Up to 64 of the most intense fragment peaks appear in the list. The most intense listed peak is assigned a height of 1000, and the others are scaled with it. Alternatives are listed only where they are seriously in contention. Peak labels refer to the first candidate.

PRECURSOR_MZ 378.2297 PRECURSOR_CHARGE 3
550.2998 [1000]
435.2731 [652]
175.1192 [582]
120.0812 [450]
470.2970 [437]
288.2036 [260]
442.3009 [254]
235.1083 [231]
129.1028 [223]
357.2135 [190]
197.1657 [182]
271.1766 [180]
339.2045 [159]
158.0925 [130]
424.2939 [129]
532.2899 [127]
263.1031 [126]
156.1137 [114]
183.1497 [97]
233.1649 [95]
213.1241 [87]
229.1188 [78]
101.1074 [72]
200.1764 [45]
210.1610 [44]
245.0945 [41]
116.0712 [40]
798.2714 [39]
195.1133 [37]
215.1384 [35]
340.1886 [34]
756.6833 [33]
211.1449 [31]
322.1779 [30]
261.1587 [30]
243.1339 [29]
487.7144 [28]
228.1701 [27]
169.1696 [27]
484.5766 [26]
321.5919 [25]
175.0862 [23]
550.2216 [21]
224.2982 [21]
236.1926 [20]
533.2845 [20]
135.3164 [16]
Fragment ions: {"y1": 175.1192, "y2": 288.2036, "y3": 435.2731, "y4": 550.2998, "b2": 228.1701, "b3": 357.2135, "b4": 470.2970, "y1-17": 158.0925, "y2-17": 271.1766, "y4-18": 532.2899, "b2-18": 210.1610, "b2-17": 211.1449, "b3-18": 339.2045, "b3-17": 340.1886, "a1": 101.1074, "a2": 200.1764, "a4": 442.3009, "int EI-28": 215.1384, "int VE": 229.1188, "int FL-28": 233.1649, "int DF-28": 235.1083, "int EI": 243.1339, "int FL": 261.1587, "int DF": 263.1031, "imm(F)": 120.0812}
Shortlist:
1) KVEIIDFLR	very high
Modifications: none
Molecular formula: C53H89N13O14
Error: +1.8 ppm
Explained intensity: 81%
Backbone bonds with an ion: 7 of 8
Protein match: Flagellar protein FliL (fliL, S6A300)
Protein positions: 126-134
Neutral mass: 1131.667 Da
Order not shown by the fragments: K1-V2

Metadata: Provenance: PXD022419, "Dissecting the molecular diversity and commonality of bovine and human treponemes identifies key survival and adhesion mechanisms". Sample conditions: organism: Treponema pedis; material: cell pellet. Protease used: trypsin. The instrument was Q Exactive.